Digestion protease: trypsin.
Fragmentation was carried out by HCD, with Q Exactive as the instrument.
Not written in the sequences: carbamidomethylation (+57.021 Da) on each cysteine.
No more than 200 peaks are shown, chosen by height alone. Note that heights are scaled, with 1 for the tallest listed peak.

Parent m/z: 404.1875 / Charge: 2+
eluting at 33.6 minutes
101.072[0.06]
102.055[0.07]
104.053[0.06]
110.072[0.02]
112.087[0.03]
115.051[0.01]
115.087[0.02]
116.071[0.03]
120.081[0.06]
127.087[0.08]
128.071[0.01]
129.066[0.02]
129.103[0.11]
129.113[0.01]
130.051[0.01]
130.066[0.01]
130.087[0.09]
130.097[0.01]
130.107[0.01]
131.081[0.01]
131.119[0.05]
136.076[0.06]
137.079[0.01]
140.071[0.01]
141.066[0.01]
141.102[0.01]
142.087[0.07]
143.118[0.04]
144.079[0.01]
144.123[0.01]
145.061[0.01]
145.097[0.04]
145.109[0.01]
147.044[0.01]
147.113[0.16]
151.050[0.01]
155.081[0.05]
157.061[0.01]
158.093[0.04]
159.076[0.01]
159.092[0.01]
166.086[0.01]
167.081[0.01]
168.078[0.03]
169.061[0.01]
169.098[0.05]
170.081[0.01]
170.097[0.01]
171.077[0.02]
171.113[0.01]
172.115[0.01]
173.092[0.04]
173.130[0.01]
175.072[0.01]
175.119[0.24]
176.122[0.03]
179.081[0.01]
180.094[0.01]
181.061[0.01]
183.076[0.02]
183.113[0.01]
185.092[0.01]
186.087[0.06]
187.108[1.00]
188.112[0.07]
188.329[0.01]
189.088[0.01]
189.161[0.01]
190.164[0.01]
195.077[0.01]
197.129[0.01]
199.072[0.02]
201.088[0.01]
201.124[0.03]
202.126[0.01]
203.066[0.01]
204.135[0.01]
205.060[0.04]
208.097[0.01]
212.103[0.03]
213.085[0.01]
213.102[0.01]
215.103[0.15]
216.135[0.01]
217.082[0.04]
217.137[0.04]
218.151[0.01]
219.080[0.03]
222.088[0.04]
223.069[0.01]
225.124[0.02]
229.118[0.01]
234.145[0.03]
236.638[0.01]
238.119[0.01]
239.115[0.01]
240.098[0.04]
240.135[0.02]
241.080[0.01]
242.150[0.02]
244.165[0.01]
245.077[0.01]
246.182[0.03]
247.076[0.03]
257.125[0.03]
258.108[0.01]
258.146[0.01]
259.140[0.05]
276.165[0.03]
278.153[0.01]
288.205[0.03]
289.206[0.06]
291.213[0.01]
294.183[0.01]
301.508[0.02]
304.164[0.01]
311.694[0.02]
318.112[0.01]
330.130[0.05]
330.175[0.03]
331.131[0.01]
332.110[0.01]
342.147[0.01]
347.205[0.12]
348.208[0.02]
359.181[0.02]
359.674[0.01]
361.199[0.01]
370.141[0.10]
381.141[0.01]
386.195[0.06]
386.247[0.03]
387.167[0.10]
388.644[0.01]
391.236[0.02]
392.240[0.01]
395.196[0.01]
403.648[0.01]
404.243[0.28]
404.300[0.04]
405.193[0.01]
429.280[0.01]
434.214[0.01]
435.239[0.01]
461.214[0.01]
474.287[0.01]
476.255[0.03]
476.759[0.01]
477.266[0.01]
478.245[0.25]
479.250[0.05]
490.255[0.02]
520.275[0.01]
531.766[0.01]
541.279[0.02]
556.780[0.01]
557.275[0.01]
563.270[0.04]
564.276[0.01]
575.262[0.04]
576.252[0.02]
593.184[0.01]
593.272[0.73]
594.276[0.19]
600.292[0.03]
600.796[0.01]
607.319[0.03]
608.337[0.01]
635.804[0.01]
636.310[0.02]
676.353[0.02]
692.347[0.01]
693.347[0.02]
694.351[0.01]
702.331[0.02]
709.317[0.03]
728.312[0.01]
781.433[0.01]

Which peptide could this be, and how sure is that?
DVDMATR, 0.95

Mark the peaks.
104.053: immonium M
112.087: immonium R-NH3
129.113: immonium R
145.097: internal-AT-CO
155.081: internal-AT-H2O
158.093: y1-NH3
173.092: internal-AT
175.119: y1
176.122: y1 isotope
187.108: a2
188.112: a2 isotope
215.103: b2
219.080: internal-DM-CO
247.076: internal-DM
259.140: y2-NH3
276.165: y2
318.112: internal-DMA
330.130: b3
330.175: y3-NH3
331.131: b3 isotope
347.205: y3
348.208: y3 isotope
461.214: y4-NH3
478.245: y4
479.250: y4 isotope
575.262: y5-H2O
593.272: y5
594.276: y5 isotope
692.347: y6

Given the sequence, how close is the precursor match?
Using the theoretical m/z of 404.1869, one obtains an error of +1.5 ppm.

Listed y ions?
y1, y2, y3, y4, y5 and y6.

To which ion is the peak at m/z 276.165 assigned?
m/z 276.165 = y2; the last 2 residues (TR), charge 1+.